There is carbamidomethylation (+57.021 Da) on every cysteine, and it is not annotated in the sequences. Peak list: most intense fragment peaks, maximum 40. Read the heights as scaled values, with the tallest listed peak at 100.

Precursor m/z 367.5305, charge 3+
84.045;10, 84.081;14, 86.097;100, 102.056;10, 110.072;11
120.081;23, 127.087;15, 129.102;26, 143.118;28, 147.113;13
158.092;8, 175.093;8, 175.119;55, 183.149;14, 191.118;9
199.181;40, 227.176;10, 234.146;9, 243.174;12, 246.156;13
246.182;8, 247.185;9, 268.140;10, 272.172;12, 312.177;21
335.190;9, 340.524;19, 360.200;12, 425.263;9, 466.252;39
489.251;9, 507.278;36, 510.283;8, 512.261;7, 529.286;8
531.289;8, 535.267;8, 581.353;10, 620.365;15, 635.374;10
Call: QRPFM(ox)IHR
Match probability: 99%
Competing matches: nothing close
Modifications: oxidation on M5
Elemental formula: C48H77N17O11S
Calculated mass: 1099.5709 Da
Protein match: Threonine--tRNA ligase (thrS, Q0RFD7)
Measured neutral mass: 1099.570 Da
Residues the ladder does not order: Q1-F4
Interpreted peaks:
m/z 175.12: y1
m/z 312.18: y2
m/z 425.26: y3
m/z 529.29: b4
m/z 158.09: y1-NH3
m/z 268.14: b2-NH3
m/z 512.26: b4-NH3
m/z 84.05: Imm-Q-NH3
m/z 86.10: Imm-L/I
m/z 110.07: Imm-H
m/z 120.08: Imm-F

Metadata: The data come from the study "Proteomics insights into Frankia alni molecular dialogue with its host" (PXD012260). The sample is from Frankia alni ACN14a. Recorded for this sample: strain: ACN14a. The digestion used trypsin. Acquired on Q Exactive.